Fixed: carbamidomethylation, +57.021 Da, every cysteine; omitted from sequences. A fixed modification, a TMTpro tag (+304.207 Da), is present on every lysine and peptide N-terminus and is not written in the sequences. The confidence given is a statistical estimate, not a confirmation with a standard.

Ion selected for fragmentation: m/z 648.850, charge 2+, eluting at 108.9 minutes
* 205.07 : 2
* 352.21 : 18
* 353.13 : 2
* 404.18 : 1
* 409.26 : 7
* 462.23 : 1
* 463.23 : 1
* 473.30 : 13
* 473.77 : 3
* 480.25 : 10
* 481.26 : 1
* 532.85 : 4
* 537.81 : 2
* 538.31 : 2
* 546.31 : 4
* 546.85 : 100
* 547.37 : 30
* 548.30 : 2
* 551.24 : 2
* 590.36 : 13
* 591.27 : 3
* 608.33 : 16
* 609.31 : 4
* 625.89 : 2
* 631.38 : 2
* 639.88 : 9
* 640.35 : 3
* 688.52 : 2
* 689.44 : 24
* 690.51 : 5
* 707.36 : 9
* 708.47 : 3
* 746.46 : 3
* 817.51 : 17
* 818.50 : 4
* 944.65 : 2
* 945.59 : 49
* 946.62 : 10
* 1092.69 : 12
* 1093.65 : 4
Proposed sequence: DGLVGAQFW
Probability correct: 0.99
PTMs: only the fixed ones
Formula: C55[13C]7H90N12[15N]2O16
Theoretical neutral mass: 1295.6835 Da
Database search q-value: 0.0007
Order not shown by the fragments: D1-L3
Fragment matches: y1 at 205.07, y2 at 352.21, y2 iso1 at 353.13, y3-H2O at 462.23, y3 at 480.25, y3 iso1 at 481.26, b3 at 590.36, y5 at 608.33, y5 iso1 at 609.31, prec-H2O++ at 639.88, b4 at 689.44, b4 iso1 at 690.51, y6 at 707.36, y6 iso1 at 708.47, b5 at 746.46, b6 at 817.51, b6 iso1 at 818.50, b7 at 945.59, b7 iso1 at 946.62, b8 at 1092.69, b8 iso1 at 1093.65

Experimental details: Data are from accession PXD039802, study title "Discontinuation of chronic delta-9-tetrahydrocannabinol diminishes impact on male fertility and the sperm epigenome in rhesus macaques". The sample was prepared from Macaca mulatta. The sample: run type: fraction series; material: seminal fluid; mixed conditions: pre-THC, moderate THC, heavy THC and post-discontinuation samples plus pooled reference. Protein cleavage by trypsin. Instrument of acquisition: Orbitrap Fusion. The fragment scans are low resolution (about ±0.5 m/z).